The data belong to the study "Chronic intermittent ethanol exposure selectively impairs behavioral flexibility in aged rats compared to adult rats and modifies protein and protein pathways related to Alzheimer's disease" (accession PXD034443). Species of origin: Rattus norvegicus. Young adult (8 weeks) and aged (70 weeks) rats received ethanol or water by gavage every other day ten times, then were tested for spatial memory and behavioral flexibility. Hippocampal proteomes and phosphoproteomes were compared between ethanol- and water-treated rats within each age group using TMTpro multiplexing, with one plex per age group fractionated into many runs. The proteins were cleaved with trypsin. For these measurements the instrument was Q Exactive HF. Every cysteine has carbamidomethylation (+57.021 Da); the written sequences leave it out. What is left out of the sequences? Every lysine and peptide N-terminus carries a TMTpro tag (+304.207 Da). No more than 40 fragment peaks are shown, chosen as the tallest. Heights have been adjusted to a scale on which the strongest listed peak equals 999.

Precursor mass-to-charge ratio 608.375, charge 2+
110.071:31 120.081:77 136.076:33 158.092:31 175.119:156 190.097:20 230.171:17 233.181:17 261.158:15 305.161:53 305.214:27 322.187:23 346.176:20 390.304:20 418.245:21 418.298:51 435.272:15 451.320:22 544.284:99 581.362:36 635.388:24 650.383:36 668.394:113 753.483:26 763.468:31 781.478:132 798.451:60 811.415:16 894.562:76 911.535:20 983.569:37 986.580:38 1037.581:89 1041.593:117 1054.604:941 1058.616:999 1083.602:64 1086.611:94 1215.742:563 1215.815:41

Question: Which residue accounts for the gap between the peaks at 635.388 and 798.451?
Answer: For a gap of 163.063, the match is tyrosine (Y), with residue mass 163.063.

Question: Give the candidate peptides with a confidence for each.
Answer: LYSLLFR
Certainty: 99%

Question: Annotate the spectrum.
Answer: Imm-F 120.081; Imm-Y 136.076; y1-NH3+ 158.092; y1+ 175.119; y2-NH3+ 305.161; tag ion 305.214; y2+ 322.187; a1+ 390.304; y3-NH3+ 418.245; b1+ 418.298; y3+ 435.272; b2+ 581.362; y5+ 635.388; b3-H2O+ 650.383; b3+ 668.394; a4+ 753.483; b4-H2O+ 763.468; b4+ 781.478; y6+ 798.451; b5+ 894.562; precursor+ 1215.742